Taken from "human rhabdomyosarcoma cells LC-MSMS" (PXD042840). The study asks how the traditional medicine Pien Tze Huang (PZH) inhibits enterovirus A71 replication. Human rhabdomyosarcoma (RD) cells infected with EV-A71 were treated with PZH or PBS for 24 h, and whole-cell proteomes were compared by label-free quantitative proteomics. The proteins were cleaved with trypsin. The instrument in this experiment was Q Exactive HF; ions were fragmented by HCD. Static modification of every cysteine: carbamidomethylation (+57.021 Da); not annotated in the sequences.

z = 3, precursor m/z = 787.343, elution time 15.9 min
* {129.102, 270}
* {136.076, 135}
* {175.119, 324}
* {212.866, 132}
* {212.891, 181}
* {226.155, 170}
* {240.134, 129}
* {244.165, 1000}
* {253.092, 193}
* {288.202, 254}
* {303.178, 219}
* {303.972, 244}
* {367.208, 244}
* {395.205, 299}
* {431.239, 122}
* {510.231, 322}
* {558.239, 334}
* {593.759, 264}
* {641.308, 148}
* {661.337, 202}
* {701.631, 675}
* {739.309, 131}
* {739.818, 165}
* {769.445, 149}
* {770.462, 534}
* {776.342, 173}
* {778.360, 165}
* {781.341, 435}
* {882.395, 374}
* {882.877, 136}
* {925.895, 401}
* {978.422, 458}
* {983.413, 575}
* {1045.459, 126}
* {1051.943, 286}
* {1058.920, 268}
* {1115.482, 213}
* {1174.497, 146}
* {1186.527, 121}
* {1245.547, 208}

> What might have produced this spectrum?
* GSLHDSGVEYEAHSDDKCEPK [99%]

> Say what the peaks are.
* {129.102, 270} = y1-H2O
* {136.076, 135} = imm. Y
* {175.119, 324} = ?
* {212.866, 132} = ?
* {212.891, 181} = ?
* {226.155, 170} = y2-H2O
* {240.134, 129} = b3-H2O
* {244.165, 1000} = y2
* {253.092, 193} = internal-HD
* {288.202, 254} = ?
* {303.178, 219} = ?
* {303.972, 244} = ?
* {367.208, 244} = a4
* {395.205, 299} = b4
* {431.239, 122} = ?
* {510.231, 322} = b5
* {558.239, 334} = y9++
* {593.759, 264} = y10++
* {641.308, 148} = ?
* {661.337, 202} = y5
* {701.631, 675} = y18+++
* {739.309, 131} = ?
* {739.818, 165} = y12++
* {769.445, 149} = ?
* {770.462, 534} = ?
* {776.342, 173} = ?
* {778.360, 165} = ?
* {781.341, 435} = p-H2O+++
* {882.395, 374} = b9
* {882.877, 136} = ?
* {925.895, 401} = y16++
* {978.422, 458} = y8
* {983.413, 575} = y17++
* {1045.459, 126} = b10
* {1051.943, 286} = y18++
* {1058.920, 268} = b19++
* {1115.482, 213} = y9
* {1174.497, 146} = b11
* {1186.527, 121} = y10
* {1245.547, 208} = b12